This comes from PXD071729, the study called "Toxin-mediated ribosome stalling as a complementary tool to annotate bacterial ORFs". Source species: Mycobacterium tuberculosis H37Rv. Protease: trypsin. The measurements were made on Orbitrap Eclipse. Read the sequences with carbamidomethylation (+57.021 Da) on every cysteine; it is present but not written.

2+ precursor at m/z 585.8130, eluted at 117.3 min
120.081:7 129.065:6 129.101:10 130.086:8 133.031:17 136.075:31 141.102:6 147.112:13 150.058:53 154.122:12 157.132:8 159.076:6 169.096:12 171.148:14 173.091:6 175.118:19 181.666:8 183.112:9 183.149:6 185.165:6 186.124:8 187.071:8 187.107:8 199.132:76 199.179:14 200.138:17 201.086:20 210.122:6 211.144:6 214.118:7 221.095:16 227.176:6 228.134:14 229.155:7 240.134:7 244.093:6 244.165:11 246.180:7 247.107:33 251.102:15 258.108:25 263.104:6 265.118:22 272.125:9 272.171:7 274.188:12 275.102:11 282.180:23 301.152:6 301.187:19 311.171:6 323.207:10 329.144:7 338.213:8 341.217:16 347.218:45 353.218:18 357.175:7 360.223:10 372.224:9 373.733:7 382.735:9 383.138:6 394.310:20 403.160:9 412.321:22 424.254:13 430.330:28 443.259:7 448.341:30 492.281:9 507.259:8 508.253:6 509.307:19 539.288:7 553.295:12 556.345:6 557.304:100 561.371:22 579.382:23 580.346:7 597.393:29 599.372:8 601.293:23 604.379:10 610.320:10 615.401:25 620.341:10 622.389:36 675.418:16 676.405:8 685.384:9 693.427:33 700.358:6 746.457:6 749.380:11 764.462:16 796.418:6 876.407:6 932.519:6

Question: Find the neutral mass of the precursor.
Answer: M = (m/z − 1.00728) × 2 = 1169.611 Da.

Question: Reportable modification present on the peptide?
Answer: No.

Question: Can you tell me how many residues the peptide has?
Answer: It has 12 residues.

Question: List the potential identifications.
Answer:
* QVLPALAAEGAM	99%

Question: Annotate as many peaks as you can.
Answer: 150.058 y1, 200.138 a2, 210.122 b2-H2O, 221.095 y2, 228.134 b2, 323.207 b3-H2O, 341.217 b3, 492.281 b5-NH3, 509.307 b5, 604.379 b6-H2O, 622.389 b6, 675.418 b7-H2O, 676.405 b7-NH3, 693.427 b7, 746.457 b8-H2O, 764.462 b8, 932.519 b10-H2O